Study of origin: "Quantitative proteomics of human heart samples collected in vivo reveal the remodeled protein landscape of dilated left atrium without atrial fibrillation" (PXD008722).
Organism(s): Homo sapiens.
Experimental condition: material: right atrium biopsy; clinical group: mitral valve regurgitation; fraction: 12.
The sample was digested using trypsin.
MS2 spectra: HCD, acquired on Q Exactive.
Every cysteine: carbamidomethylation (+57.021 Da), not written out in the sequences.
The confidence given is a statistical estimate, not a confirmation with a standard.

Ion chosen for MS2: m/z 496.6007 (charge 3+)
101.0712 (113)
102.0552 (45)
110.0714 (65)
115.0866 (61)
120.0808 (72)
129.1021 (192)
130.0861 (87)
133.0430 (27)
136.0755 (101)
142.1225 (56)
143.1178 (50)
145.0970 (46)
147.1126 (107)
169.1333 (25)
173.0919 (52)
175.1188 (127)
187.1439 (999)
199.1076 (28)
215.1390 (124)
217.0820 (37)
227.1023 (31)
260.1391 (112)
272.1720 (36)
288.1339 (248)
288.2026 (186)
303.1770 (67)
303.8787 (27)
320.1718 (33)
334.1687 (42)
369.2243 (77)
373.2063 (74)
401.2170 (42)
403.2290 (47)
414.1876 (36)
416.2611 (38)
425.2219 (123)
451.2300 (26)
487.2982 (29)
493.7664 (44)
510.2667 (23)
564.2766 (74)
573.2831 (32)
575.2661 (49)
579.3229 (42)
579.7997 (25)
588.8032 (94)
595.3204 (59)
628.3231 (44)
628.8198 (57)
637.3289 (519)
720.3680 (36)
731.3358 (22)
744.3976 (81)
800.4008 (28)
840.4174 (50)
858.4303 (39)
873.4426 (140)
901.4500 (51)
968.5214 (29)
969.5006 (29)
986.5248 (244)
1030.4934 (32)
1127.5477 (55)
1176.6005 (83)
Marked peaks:
mz,ion
147.11,y1
373.21,y3
873.44,y7
986.52,y8
493.77,y8(2+)
1176.60,y9
588.80,y9(2+)
637.33,y10(2+)
425.22,y10(3+)
215.14,b2
744.40,b6
858.43,b7
129.10,y1-18
130.09,y1-17
968.52,y8-18
969.50,y8-17
579.80,y9-18(2+)
628.32,y10-18(2+)
628.82,y10-17(2+)
840.42,b7-18
187.14,a2
199.11,internal TP
227.10,internal PE
260.14,internal PW(+3.99)-28
288.13,internal PW(+3.99)
401.22,internal IPW(+3.99)
800.40,internal PW(+3.99)LENR
102.06,Imm-E
Candidates, best first:
  TIPW(+3.99)LENRTPEK (90%)
Modified residues: oxidation to kynurenine on W4
Theoretical neutral mass: 1486.7780 Da
Error: +1.5 ppm
Share of listed intensity explained: 66%
Bond coverage: 8 of 11
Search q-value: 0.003
Protein match: Alpha-actinin-2 (ACTN2, P35609)
Order not fixed by the main ion series: T1-I2, R8-T9, P10-E11